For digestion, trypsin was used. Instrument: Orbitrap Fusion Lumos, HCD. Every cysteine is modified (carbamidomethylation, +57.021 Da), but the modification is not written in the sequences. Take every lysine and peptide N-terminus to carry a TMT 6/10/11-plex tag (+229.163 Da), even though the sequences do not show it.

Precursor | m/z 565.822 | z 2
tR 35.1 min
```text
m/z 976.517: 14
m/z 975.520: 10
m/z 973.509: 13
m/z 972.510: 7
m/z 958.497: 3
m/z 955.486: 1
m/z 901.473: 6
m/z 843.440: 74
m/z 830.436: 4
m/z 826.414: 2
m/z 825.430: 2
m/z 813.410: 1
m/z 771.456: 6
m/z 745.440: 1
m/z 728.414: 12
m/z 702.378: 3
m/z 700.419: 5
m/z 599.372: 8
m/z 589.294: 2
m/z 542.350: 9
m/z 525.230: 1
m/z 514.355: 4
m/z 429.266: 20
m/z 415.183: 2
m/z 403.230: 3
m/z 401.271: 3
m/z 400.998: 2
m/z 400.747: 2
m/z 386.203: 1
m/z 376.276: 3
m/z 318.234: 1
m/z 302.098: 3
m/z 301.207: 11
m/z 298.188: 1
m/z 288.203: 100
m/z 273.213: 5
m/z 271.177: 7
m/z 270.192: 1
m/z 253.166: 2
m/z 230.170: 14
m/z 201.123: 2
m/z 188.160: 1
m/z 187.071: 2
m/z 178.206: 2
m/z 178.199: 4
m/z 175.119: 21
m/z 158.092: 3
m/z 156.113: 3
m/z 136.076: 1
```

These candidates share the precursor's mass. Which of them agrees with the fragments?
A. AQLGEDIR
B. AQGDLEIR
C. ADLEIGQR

Answer: A
Series b and y, matched ions: 12 for A, 7 for B and 4 for C.

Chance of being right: 0.99
Assignments: 158.09 [y1-NH3], 175.12 [y1], 187.07 [internal GE], 230.17 [tag ion], 270.19 [y2-H2O], 271.18 [y2-NH3], 273.21 [a1], 288.20 [y2], 301.21 [b1], 302.10 [internal GED], 386.20 [y3-NH3], 401.27 [a2], 403.23 [y3], 415.18 [internal LGED], 429.27 [b2], 514.36 [a3], 542.35 [b3], 589.29 [y5], 599.37 [b4], 700.42 [a5], 702.38 [y6], 728.41 [b5], 813.41 [y7-NH3], 825.43 [b6-H2O], 826.41 [b6-NH3], 830.44 [y7], 843.44 [b6]